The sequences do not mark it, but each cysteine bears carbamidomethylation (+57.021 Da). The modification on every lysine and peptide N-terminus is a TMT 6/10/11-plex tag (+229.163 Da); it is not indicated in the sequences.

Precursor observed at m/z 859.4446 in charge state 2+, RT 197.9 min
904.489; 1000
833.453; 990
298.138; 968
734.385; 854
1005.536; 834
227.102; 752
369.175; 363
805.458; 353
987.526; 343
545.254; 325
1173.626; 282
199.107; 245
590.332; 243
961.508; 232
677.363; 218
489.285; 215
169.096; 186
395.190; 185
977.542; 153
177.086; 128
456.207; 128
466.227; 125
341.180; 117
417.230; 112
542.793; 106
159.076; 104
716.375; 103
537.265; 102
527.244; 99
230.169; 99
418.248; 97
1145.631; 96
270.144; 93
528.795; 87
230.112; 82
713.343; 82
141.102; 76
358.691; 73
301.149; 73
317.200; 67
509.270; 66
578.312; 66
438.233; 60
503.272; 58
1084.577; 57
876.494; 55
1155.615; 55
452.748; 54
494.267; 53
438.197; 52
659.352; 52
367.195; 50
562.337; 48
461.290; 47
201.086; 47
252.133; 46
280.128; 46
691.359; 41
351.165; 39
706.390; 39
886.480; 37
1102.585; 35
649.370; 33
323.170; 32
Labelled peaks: 177.086 is y2 +SA | 545.254 is y6 | 713.343 is y8 +PA | 317.200 is b1 +S | 418.248 is b2 +T | 489.285 is b3 +A | 590.332 is b4 +T | 677.363 is b5 +S | 734.385 is b6 +G | 833.453 is b7 +V | 904.489 is b8 +A | 1005.536 is b9 +T | 1102.585 is b10 +P | 1173.626 is b11 +A | 159.076 is y2-H2O | 230.112 is y3-H2O | 301.149 is y4-H2O | 527.244 is y6-H2O | 659.352 is b5-H2O | 716.375 is b6-H2O | 886.480 is b8-H2O | 987.526 is b9-H2O | 1084.577 is b10-H2O | 1155.615 is b11-H2O | 461.290 is a3 | 562.337 is a4 | 649.370 is a5 | 706.390 is a6 | 805.458 is a7 | 876.494 is a8 | 977.542 is a9 | 1145.631 is a11 | 141.102 is int. PA-CO | 169.096 is int. PA | 199.107 is int. TP | 201.086 is int. EA | 227.102 is int. PE | 252.133 is int. ATP-H2O | 270.144 is int. ATP | 280.128 is int. APE-H2O | 298.138 is int. APE | 341.180 is int. ATPA | 367.195 is int. TPAP | 369.175 is int. APEA | 395.190 is int. PAPE | 456.207 is int. PEAAS | 466.227 is int. PAPEA | 537.265 is int. PAPEAA | 230.169 is whole tag
Best hit: STATSGVATPAPEAASA
P(correct): 99%
Next best: -
Modifications: only the fixed ones; Calculated monoisotopic mass: 1716.8733 Da; Backbone bonds with an ion: 12 of 16; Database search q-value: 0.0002; Protein: serine--tRNA ligase (CHLRE_03g189400v5, A8IRT6); Position in protein: 456-472; Measured neutral mass: 1716.875 Da; Order not fixed by the main ion series: P12-A15, S16-A17

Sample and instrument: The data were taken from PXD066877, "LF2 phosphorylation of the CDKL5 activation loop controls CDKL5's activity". The biological source of the sample is Chlamydomonas reinhardtii. Flagella proteins separated by SDS-PAGE, in-gel trypsin digestion, TMT 6-plex labelling, high-pH reversed-phase fractionation (8 fractions) or Fe-NTA phosphopeptide enrichment; nanoLC C18 on Q Exactive Plus or Orbitrap Fusion. Conditions of this sample: method: TMT 6-plex, Q Exactive Plus. Digestion was done with trypsin. Precursors were fragmented using HCD.